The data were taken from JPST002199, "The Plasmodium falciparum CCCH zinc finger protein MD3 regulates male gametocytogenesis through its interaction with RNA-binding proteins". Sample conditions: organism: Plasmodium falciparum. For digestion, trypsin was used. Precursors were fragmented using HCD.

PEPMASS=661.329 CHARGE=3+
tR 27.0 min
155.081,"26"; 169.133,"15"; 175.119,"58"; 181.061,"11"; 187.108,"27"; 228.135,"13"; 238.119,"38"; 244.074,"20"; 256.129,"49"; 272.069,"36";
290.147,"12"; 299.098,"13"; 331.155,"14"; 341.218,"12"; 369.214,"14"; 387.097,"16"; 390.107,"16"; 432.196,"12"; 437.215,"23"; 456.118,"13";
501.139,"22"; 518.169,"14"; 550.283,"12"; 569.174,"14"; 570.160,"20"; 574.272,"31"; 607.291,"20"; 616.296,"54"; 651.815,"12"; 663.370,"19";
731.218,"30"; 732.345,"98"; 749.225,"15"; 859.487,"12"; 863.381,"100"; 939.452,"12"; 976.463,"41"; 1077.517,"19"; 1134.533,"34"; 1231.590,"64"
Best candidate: DVEPSHEISEPVLSGTTGK
P(correct): 60%
Other possibilities: anything else (confidence 40%)
Peak labels:
187.108 a2
550.283 y6
663.370 y7
859.487 y9
Probably mixed in: QC(+57.02)DNC(+57.02)APGTLMASHFDR/3 at m/z 660.61, with y1 175.119, y2 290.147, y3 437.215, b4 518.169, y4 574.272, y6 732.345, y7 863.381, y8 976.463, y9 1077.517, y10 1134.533, y11 1231.590